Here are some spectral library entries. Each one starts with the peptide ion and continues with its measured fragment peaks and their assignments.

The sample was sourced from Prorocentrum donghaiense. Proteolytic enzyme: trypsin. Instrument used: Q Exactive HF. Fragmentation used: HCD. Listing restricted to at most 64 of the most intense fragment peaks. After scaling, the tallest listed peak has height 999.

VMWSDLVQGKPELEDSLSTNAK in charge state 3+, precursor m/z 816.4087
101.0714 : 42 <Q immonium>
104.0528 : 93 <M immonium>
110.0968 : 54
120.0810 : 74
129.1022 : 378 <y1-H2O>
130.0650 : 125
130.0860 : 45 <y1-NH3>
132.0802 : 67
136.0759 : 60
143.1176 : 43
147.1128 : 57 <y1>
155.1176 : 708
157.1331 : 71
159.0914 : 999 <W immonium>
170.0599 : 37
175.1185 : 41
185.1283 : 39
185.1651 : 52 <int(LV-CO)>
186.1237 : 90 <int(GK)>
187.0865 : 47
201.1238 : 42 <y2-NH3>
203.1209 : 673 <a2>
213.1588 : 38 <int(LV)>
218.1497 : 81 <y2>
227.1023 : 102 <int(PE)>
228.1344 : 106 <int(VQ)>
229.1174 : 45 <int(DL)>
231.1161 : 209 <b2>
232.1398 : 66
257.0919 : 37
274.1183 : 72 <int(WS)>
290.1313 : 70 <int(MW-CO)>
296.1698 : 113
297.1564 : 59
314.1809 : 119 <y3-H2O>
315.1669 : 43 <y3-NH3>
316.1503 : 143 <int(SDL)>
318.1270 : 59 <int(MW)>
328.1862 : 41 <int(DLV)>
332.1924 : 64 <y3>
371.1324 : 45 <int(WSD-H2O)>
372.1189 : 56
389.1457 : 131 <int(WSD)>
415.2178 : 108 <int(SDLV)>
417.1958 : 45 <b3>
433.2394 : 53 <y4>
474.2326 : 44
502.2318 : 44 <int(WSDL)>
520.2687 : 127 <y5>
597.3334 : 47
601.3234 : 54
702.3877 : 73
720.3875 : 101 <y7>
773.4252 : 130
835.4150 : 92 <y8>
902.4647 : 66
914.4567 : 36
915.4684 : 39
964.4528 : 78 <y9>
1077.5431 : 61 <y10>
1109.0515 : 37 <y20²⁺>
1286.6100 : 39 <y12-NH3>
1303.6339 : 468 <y12>
1488.7650 : 66 <y14>
P(correct): 99%

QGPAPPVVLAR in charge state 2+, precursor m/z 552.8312
101.0713 : 108 <a1>
104.0530 : 171
110.0717 : 84
115.0867 : 73
120.0808 : 491
127.0865 : 76 <int(GP-CO)>
129.1023 : 526
130.0865 : 152
131.0813 : 79
136.0756 : 664
140.0814 : 144
141.0656 : 68
141.1021 : 171 <int(PA-CO)>
143.1171 : 86
147.1126 : 274
155.0811 : 98 <int(GP)>
157.0971 : 70
157.1333 : 68
158.0921 : 108 <a2>
159.0916 : 75
168.0764 : 429 <b2-H2O>
169.0966 : 178 <int(PA)>
173.1285 : 120
175.1188 : 437 <y1>
181.0966 : 131
183.0764 : 90
183.1486 : 137
186.0874 : 131 <b2>
200.1386 : 76
211.1436 : 113
223.1077 : 78
226.1187 : 103 <int(GPA)>
240.1344 : 66
244.1655 : 74
258.1451 : 67
266.1128 : 613 <b3-NH3>
283.1398 : 125 <b3>
292.1282 : 140
294.1826 : 107 <int(PPV)>
308.1707 : 78
309.1543 : 142
336.1655 : 215 <b4-H2O>
337.1471 : 80 <b4-NH3>
376.2443 : 264 <y7²⁺>
396.2324 : 73
406.2119 : 75
423.2341 : 81
458.3100 : 84 <y4>
536.3223 : 82
543.8211 : 85 <parent-H2O²⁺>
601.3359 : 76
616.3467 : 90
629.3395 : 130 <b7-H2O>
654.4293 : 490 <y6>
714.4264 : 116
734.4553 : 70 <y7-NH3>
742.4148 : 143
751.4819 : 999 <y7>
813.4887 : 124
822.5205 : 94 <y8>
855.5056 : 69
919.5704 : 344 <y9>
942.5375 : 70
976.5879 : 69 <y10>
P(correct): 99%